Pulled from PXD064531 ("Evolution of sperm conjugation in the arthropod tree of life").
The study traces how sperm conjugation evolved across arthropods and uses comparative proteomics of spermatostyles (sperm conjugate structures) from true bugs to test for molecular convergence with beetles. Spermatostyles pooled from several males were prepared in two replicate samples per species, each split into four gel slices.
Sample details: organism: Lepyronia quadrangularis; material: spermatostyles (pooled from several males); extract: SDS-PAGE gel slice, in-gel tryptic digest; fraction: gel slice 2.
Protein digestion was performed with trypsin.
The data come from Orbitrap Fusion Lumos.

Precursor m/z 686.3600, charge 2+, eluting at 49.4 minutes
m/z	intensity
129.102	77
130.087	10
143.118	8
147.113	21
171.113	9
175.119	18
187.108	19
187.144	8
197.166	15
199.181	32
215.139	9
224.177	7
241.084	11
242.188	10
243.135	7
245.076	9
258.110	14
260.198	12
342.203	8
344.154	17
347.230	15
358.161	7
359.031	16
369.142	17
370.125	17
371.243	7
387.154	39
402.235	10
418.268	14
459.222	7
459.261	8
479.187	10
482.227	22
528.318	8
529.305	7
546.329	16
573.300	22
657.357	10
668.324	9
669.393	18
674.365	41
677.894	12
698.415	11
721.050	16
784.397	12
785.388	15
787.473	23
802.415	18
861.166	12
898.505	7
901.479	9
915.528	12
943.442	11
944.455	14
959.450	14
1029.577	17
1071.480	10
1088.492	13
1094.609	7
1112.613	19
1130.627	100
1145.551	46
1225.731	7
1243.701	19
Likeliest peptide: LIDEVQTGGGPTGK (confident)
PTMs: none
Formula: C58H98N16O22
Precursor mass error: +0.9 ppm
Share of listed intensity explained: 29%
Backbone bonds with an ion: 8 of 13
From protein: (S)-3-amino-2-methylpropionate transaminase (g.39442, A0A1B6FKA1)
Position in protein: 322-335
Observed mass: 1370.705 Da
Order not fixed by the main ion series: Q6-T7, P11-G13
Assigned peaks: y1 147.113, y4 402.235, y5 459.261, y7 573.300, y9 802.415, y10 901.479, y12 1145.551, b3 342.203, y1-H2O 129.102, y1-NH3 130.087, y2-NH3 187.108, y9-H2O 784.397, y9-NH3 785.388, a2 199.181, internal IDE 358.161